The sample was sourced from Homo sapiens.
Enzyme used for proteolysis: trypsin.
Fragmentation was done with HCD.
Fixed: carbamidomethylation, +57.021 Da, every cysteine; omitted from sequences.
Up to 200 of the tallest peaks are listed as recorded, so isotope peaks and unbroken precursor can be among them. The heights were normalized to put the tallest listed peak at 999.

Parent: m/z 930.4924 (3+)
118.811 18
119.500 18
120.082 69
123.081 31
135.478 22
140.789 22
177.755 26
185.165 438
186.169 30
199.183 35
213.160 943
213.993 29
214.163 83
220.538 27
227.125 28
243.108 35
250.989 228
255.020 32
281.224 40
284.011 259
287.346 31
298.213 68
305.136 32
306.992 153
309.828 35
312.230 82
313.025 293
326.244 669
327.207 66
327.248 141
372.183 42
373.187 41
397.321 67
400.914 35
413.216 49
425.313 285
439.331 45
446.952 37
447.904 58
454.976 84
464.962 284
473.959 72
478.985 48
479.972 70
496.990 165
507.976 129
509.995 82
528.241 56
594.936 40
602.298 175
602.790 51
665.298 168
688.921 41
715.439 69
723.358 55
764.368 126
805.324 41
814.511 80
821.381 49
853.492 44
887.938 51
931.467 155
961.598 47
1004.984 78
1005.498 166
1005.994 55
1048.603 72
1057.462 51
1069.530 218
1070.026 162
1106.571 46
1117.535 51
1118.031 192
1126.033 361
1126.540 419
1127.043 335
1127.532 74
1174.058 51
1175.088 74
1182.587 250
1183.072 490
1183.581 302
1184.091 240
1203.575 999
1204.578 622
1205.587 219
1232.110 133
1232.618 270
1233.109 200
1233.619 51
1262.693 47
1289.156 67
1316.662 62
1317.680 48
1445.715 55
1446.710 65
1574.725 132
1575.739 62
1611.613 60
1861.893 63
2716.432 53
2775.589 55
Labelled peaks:
* 413.216 = y3
* 528.241 = y4
* 665.298 = y5
* 764.368 = y6
* 1203.575 = y10
* 602.298 = y10^2
* 1316.662 = y11
* 1445.715 = y12
* 723.358 = y12^2
* 1574.725 = y13
* 887.938 = y15^2
* 1861.893 = y16
* 1004.984 = y17^2
* 1126.033 = y20^2
* 1182.587 = y21^2
* 1232.110 = y22^2
* 213.160 = b2
* 326.244 = b3
* 425.313 = b4
* 1117.535 = y20-17^2
* 1174.058 = y21-17^2
* 185.165 = a2
* 397.321 = a4
* 243.108 = internal NGA
* 439.331 = internal LIVL
* 120.082 = immonium F
* 186.169 = a2+i
* 214.163 = b2+i
* 327.248 = b3+i
* 1118.031 = y20-17^2+i
* 1126.540 = y20^2+i
* 1127.043 = y20^2+2i
* 1204.578 = y10+i
* 1205.587 = y10+2i
* 1232.618 = y22^2+i
* 1233.109 = y22^2+2i
* 1233.619 = y22^2+3i
* 1446.710 = y12+i
* 1575.739 = y13+i
Candidate sequences: {"VLIVLNGAFSSIEEIPENVVHDHEK as its M+1 isotope": 0.90}
Modified residues: none; Molecular formula: C125H198N32O40; Protein match: Carbohydrate sulfotransferase 10 (CHST10, O43529); Protein positions: 137-161; Species: Homo sapiens; Precursor neutral mass: 2788.455 Da (M+1 peak); Residues whose order the peaks leave open: V1-L2, N6-A8, S11-I12, P16-V19, H23-K25